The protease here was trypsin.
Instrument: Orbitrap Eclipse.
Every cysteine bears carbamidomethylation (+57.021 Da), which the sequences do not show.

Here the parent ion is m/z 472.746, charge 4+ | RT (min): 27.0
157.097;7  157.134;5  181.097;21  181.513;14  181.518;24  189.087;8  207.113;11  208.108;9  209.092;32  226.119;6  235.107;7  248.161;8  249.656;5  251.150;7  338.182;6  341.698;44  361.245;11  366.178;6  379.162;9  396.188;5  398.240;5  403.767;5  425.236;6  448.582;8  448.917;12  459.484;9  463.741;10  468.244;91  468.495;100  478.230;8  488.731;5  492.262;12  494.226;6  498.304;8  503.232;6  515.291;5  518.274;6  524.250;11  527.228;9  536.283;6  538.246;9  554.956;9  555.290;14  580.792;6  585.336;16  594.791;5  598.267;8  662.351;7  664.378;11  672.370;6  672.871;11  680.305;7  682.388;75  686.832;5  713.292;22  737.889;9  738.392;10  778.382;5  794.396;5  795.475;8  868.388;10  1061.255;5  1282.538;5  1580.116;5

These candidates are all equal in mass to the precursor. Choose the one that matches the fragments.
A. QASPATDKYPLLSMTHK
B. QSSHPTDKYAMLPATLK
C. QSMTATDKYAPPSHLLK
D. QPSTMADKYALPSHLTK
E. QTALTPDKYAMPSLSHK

D, which is QPSTMADKYALPSHLTK. Matches among the b and y ions: 0 for A, 1 for B, 0 for C, 16 for D and 1 for E.

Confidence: confident, 99%
What each peak is: internal ST = 189.087, internal YA-CO = 207.113, b2-H2O = 208.108, b2-NH3 = 209.092, b2 = 226.119, internal YA = 235.107, y2 = 248.161, y4++ = 249.656, internal HL = 251.150, internal SHL = 338.182, y6++ = 341.698, y3 = 361.245, b4-H2O = 396.188, y7++ = 398.240, y12+++ = 448.582, y12+++ isotope = 448.917, p-H2O++++ = 468.244, p-NH3++++ = 468.495, internal ADKY = 478.230, y13+++ = 492.262, y4 = 498.304, y9++ = 515.291, b5-H2O = 527.228, internal PSHLT = 536.283, b10-H2O++ = 538.246, y15+++ = 554.956, y15+++ isotope = 555.290, y5 = 585.336, b11-H2O++ = 594.791, b6-H2O = 598.267, y6-H2O = 664.378, y12++ = 672.370, y6 = 682.388, b13-H2O++ = 686.832, b7-H2O = 713.292, y13++ = 737.889, y13++ isotope = 738.392, y7 = 795.475